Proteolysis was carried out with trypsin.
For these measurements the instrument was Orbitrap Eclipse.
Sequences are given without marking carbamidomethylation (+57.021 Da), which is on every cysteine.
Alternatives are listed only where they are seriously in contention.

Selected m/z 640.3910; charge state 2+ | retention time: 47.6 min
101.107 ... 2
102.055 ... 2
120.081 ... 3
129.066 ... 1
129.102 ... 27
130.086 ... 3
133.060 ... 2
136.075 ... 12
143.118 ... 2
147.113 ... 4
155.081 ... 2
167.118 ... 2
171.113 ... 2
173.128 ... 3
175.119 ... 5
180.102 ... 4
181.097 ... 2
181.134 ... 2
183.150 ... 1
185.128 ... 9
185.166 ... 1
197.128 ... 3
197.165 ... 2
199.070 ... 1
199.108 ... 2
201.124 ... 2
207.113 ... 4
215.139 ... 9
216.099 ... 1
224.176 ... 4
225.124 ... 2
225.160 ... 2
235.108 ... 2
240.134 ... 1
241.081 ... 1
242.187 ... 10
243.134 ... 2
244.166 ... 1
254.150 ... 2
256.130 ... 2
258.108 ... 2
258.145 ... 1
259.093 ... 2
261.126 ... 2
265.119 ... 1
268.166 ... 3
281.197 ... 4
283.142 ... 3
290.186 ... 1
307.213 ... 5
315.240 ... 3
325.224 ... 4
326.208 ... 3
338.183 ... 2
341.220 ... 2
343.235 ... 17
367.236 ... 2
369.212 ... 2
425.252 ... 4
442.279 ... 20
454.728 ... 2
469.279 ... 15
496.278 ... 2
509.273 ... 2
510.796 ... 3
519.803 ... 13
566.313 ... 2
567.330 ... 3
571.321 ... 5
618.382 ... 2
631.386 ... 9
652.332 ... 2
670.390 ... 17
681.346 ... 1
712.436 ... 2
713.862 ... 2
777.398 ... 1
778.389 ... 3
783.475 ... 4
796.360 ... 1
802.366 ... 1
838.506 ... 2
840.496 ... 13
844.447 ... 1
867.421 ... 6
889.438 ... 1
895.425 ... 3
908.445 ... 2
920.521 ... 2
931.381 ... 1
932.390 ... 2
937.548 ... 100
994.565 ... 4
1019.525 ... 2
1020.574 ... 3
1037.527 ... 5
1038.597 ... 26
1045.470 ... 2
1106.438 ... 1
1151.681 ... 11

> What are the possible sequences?
KLTPGIVEPGLR (confident)

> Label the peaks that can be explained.
y1	175.119
y4	442.279
y5	571.321
y6	670.390
y7	783.475
y8	840.496
y9	937.548
y9 2+	469.279
y10	1038.597
y10 2+	519.803
y11	1151.681
b2	242.187
b3	343.235
b8	838.506
y4-NH3	425.252
y9-NH3	920.521
y10-H2O 2+	510.796
b2-H2O	224.176
b2-NH3	225.160
b3-H2O	325.224
b3-NH3	326.208
a1	101.107
a3	315.240
prec-H2O 2+	631.386
GI-CO internal	143.118
PG internal	155.081
GI internal	171.113
TP-H2O internal	181.097
LT-H2O internal	197.128
TP internal	199.108
LT internal	215.139
TPG internal	256.130
PGI internal	268.166
PGIV internal	367.236
LTPG internal	369.212
PGIVE internal	496.278
imm E	102.055

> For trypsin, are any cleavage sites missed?
Total missed: 1 (after K1).